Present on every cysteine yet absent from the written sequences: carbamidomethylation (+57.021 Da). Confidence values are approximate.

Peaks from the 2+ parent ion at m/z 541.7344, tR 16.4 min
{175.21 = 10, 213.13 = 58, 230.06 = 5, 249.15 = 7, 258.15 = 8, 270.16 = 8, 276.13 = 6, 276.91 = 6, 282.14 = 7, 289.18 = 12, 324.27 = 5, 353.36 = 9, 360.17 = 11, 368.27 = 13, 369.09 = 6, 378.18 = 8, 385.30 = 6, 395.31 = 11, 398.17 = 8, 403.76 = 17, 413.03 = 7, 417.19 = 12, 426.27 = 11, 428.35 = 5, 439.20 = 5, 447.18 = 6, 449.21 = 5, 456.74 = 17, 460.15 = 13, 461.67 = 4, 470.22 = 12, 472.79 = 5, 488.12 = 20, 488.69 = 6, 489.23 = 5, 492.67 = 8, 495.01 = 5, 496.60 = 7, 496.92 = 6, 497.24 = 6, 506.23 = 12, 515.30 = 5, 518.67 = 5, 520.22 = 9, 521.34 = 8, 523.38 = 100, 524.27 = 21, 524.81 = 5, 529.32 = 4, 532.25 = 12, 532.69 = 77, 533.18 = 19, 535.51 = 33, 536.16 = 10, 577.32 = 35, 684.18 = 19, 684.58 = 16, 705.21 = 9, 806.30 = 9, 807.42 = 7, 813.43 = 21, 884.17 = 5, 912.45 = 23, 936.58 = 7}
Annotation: 175.21 is y1; 289.18 is y2; 417.19 is y3; 577.32 is y4; 705.21 is y5; 353.36 is y5 2+; 806.30 is y6; 403.76 is y6 2+; 378.18 is b3; 506.23 is b4; 360.17 is b3-H2O; 249.15 is a2; 532.69 is p-H2O 2+
Rank 1: EFTQCQNR [confident, 99%]
PTMs: only the fixed ones
Error: -6.3 ppm
Matched intensity: 26%
Protein match: Uncharacterized protein (AB1Y20_007387, A0AB34IX15)
Position in protein: 79-86
Precursor neutral mass: 1081.454 Da

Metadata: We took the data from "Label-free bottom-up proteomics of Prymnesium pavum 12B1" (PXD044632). Sampled organism(s): Prymnesium parvum. Experimental condition: strain: 12B1; material: lyophilized cell pellet; extract: tryptic peptides (urea/SDS lysate). The sample was digested using trypsin. For these measurements the instrument was Orbitrap Fusion and fragmentation was done by CID. MS2 resolution: low (0.5 m/z tolerance).